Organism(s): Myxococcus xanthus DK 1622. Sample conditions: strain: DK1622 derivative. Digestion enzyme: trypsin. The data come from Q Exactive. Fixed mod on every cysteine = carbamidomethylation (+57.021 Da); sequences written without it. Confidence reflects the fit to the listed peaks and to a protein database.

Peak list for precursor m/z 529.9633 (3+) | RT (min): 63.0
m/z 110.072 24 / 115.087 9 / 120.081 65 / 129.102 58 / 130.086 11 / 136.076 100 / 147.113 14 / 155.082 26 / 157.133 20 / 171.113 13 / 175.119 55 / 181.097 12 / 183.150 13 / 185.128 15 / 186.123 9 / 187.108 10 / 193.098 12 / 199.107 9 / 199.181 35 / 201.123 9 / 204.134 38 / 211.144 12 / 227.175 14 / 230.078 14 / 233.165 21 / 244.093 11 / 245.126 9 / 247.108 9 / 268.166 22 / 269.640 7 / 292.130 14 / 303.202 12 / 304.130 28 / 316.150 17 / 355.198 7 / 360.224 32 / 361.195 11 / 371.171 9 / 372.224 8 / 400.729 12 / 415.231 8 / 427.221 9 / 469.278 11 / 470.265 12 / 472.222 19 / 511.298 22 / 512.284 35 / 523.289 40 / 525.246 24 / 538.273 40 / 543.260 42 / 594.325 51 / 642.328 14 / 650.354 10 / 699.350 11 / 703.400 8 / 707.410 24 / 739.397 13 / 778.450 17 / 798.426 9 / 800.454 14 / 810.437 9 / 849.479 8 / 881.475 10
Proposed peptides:
1. IINEPTAAALAYGVGK: 99%
PTMs: none
Calculated monoisotopic mass: 1586.8668 Da
Precursor error: +0.8 ppm
Bond coverage: 11 of 15
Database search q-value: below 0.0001
Interpreted peaks:
129.102,y1-H2O
130.086,y1-NH3
136.076,imm. Y
147.113,y1
186.123,y2-H2O
187.108,y2-NH3
199.181,a2
204.134,y2
227.175,b2
292.130,int(AYG)
303.202,y3
360.224,y4
470.265,b4
523.289,y5
594.325,y6
650.354,b6-H2O
707.410,y7
739.397,b7
778.450,y8
810.437,b8
849.479,y9
881.475,b9